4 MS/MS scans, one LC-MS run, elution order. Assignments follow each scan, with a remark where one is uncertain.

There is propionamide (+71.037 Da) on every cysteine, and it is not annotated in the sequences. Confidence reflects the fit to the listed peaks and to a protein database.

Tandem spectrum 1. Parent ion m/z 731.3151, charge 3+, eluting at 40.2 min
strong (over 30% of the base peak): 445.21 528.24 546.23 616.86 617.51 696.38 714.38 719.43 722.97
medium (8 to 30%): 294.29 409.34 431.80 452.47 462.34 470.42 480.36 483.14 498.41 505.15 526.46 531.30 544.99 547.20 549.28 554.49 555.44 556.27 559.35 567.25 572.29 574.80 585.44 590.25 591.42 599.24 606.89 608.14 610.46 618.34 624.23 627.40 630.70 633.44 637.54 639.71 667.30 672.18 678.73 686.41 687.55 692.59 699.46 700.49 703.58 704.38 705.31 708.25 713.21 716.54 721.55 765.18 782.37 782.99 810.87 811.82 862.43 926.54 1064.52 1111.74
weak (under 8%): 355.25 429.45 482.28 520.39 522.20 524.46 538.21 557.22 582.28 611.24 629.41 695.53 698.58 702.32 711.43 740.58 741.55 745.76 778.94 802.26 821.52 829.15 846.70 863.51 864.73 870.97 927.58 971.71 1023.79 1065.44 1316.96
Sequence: EENQAGPEATTSDPQDLDM(ox)K (prob. 90%)
Chemical formula: C87H138N24O40S; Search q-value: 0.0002; From protein: Paralemmin-1 (PALM, O75781); Protein positions: 358-377; Observed mass: 2190.923 Da
Peak assignments:
- y2+, 294.29
- y3+, 409.34
- y4+, 522.20
- y6+, 765.18
- y7+, 862.43
- y7++, 431.80
- y9+, 1064.52
- y14++, 782.37
- y15++, 810.87
- y16++, 846.70
- b5+, 572.29
- b6+, 629.41
- b9+, 926.54
- b14++, 714.38
- b3-H2O+, 355.25
- b4-H2O+, 483.14
- b7-H2O+, 708.25
- y4-NH3+ or b10-H2O++, 505.15
- y7+ isotope, 863.51
- y9+ isotope, 1065.44

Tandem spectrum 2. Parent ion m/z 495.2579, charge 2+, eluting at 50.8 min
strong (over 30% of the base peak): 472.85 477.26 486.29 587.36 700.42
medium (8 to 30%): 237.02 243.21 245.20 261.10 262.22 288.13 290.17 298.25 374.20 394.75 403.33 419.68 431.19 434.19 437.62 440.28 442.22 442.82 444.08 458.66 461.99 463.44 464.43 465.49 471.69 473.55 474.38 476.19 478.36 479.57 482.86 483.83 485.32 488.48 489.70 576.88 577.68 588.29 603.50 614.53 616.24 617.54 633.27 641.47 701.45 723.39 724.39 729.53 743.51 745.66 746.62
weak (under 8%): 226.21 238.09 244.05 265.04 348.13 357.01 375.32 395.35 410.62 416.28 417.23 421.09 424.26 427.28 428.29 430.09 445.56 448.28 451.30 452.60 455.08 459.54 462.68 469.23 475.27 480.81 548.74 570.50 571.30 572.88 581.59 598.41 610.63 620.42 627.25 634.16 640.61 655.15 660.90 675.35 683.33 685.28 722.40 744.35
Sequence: DCLNVLNK (prob. 98%)
Chemical formula: C41H72N12O14S; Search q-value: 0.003; From protein: Prefoldin subunit 5 (PFDN5, Q99471); Protein positions: 48-55; Observed mass: 988.501 Da
Peak assignments:
- y2+, 261.10
- y3+, 374.20
- y5+, 587.36
- y6+, 700.42
- b2+, 290.17
- b5+, 616.24
- parent-H2O++, 486.29
- y3+ isotope, 375.32
- y5+ isotope, 588.29
- y6+ isotope, 701.45

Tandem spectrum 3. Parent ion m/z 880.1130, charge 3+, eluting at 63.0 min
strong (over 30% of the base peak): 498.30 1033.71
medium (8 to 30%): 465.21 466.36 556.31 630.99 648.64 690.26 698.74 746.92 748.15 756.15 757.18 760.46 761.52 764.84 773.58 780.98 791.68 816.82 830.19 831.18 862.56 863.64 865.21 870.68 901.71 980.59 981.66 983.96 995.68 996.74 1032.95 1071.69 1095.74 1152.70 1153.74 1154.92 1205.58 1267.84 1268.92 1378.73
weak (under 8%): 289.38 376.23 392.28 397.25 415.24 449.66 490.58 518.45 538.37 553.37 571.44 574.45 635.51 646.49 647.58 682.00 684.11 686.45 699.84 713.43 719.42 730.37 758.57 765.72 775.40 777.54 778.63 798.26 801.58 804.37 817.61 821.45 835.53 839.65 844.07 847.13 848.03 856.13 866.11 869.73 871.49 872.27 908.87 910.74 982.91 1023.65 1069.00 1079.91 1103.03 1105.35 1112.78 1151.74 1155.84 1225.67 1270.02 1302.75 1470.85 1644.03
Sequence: SATAATAPPAAPAGEGGPPAPPPNLTSNR (prob. 90%)
Chemical formula: C113H180N34O39; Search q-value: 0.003; From protein: Vesicle-associated membrane protein 2 (VAMP2, P63027); Protein positions: 2-30; Observed mass: 2637.317 Da
Peak assignments:
- y3+, 376.23
- y7+, 801.58
- y9+, 995.68
- y9++, 498.30
- y12++, 630.99
- y16++, 780.98
- y17++, 816.82
- y18++, 865.21
- y22++, 1032.95
- b7+, 574.45
- b17+, 1378.73
- b17++, 690.26
- y6-H2O+, 686.45
- b7-H2O+, 556.31
- b10-H2O+, 821.45

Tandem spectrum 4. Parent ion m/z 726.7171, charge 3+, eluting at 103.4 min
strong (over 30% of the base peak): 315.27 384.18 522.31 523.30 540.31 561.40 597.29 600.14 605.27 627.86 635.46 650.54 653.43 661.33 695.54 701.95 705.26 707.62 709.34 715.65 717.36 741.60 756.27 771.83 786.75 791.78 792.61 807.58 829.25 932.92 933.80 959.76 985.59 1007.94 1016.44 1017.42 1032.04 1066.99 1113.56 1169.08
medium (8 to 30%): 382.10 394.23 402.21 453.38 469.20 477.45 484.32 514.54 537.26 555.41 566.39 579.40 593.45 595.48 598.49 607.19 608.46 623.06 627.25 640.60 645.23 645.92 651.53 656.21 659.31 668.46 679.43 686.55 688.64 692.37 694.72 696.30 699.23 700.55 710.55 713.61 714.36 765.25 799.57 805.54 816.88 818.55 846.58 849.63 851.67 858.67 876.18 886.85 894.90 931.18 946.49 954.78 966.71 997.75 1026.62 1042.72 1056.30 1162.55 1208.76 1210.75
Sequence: no confident match
Observed mass: 2177.129 Da

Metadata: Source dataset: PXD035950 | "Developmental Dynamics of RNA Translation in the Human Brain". This one is from Homo sapiens. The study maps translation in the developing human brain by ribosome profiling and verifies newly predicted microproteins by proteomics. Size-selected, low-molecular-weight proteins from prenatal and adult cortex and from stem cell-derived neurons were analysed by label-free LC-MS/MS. Conditions of this sample: material: neurons. Cleavage enzyme: trypsin. Instrument = LTQ Orbitrap Velos; fragmentation = CID. The fragment scans are low resolution (about ±0.5 m/z).